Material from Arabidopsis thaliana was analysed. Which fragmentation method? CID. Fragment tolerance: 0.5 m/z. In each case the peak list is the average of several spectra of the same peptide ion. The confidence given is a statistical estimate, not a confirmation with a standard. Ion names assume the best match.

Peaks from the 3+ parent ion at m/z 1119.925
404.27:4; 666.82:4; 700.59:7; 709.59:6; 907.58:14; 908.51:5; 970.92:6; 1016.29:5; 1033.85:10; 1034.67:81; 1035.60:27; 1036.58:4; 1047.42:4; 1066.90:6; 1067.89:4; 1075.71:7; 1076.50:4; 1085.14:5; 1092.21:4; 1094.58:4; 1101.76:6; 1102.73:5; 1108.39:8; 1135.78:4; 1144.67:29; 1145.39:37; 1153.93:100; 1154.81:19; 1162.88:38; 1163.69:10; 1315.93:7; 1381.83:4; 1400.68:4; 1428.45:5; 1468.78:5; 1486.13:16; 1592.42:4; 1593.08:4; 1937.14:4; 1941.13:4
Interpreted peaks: 404.27 is b1+; 709.59 is y12++; 970.92 is b16++; 1034.67 is b7+; 1092.21 is b18++; 1153.93 is y21-H2O++; 1162.88 is y21++; 1400.68 is y12-NH3+; 1468.78 is y27-H2O++; 1486.13 is b25++; 1592.42 is b27++; 1941.13 is b16+
Candidates: {"(itraq8)-VVEVSTDPSAPSRPVDELFSVIPEDGRR": 0.90}
Elemental formula: C139[13C]7H237N40[15N]O49; Calculated mass: 3356.7519 Da; Backbone bonds with an ion: 6 of 27; Source protein: Protein PLASTID TRANSCRIPTIONALLY ACTIVE 16, chloroplastic (PTAC16, Q9STF2); Residues: 319-346